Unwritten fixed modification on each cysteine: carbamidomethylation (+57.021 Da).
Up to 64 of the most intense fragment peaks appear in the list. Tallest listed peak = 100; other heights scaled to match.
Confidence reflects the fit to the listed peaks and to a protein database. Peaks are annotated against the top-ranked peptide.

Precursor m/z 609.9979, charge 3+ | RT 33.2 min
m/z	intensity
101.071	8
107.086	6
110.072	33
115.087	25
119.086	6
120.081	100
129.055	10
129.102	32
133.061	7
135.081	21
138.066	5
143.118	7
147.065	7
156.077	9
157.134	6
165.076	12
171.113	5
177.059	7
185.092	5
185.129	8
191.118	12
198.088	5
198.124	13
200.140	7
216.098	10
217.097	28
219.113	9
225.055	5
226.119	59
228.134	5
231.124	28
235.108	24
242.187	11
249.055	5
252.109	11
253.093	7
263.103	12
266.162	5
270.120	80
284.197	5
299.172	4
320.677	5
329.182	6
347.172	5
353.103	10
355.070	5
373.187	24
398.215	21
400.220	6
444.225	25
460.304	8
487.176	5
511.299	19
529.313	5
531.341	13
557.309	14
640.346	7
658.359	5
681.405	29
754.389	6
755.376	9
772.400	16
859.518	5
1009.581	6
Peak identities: 133.061 -> y1+ +N | 270.120 -> y2+ +H | 398.215 -> y3+ +K | 511.299 -> y4+ +L | 681.405 -> y6+ +AV | 1009.581 -> y9+ +TNI | 263.103 -> b2+ +FD | 252.109 -> y2-H2O+ | 253.093 -> y2-NH3+ | 235.108 -> a2+ | 284.197 -> IAV internal | 299.172 -> NIA internal | 329.182 -> LTN internal | 347.172 -> QFA internal | 373.187 -> PQF internal | 400.220 -> ALTN internal | 444.225 -> PQFA internal | 557.309 -> PQFAL internal | 658.359 -> PQFALT internal | 101.071 -> imm. Q | 110.072 -> imm. H | 120.081 -> imm. F
Potential peptides: {"FDPQFALTNIAVLKHN": "strong"}
PTMs: none
Formula: C85H130N22O23
Mass error: +2.2 ppm
Bond coverage: 7 of 15
Source protein: HLA class II histocompatibility antigen, DQ alpha 1 chain (HLA-DQA1, P01909)
Location: 79-94
Species: Homo sapiens

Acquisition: Taxon: Homo sapiens. Frag. method: HCD.